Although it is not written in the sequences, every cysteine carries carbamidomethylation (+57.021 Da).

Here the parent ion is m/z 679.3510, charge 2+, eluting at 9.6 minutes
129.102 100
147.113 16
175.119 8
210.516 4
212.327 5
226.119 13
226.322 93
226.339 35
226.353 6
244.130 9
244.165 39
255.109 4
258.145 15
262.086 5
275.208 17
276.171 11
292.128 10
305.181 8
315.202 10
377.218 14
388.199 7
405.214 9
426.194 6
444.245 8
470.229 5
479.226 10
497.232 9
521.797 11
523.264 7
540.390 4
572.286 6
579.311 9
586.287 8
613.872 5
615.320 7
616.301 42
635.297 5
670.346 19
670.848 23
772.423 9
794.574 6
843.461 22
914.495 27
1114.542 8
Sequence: EADKAAAKEEAPK
Chance of being right: 99%
Calculated monoisotopic mass: 1356.6885 Da
Precursor mass error: -0.8 ppm
Intensity explained: 47%
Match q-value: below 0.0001
Protein match: Brain acid soluble protein 1 (Basp1, Q05175)
Residues: 73-85
Organism: Rattus norvegicus
Residues the ladder does not order: E1-A2, A7-E9
Ions assigned:
147.113  y1
244.165  y2
315.202  y3
444.245  y4
772.423  y7
843.461  y8
914.495  y9
521.797  y10^2
579.311  y11^2
586.287  b6
1114.542  b11
129.102  y1-18
426.194  b4-18
497.232  b5-18
670.346  precursor-18^2
670.848  precursor-18^2 isotope

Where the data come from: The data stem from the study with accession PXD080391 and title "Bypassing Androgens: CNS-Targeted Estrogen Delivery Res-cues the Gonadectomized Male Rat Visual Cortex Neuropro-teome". Sample species: Rattus norvegicus. Peptides were produced with trypsin as the protease. Instrument of acquisition: Orbitrap Exploris 480.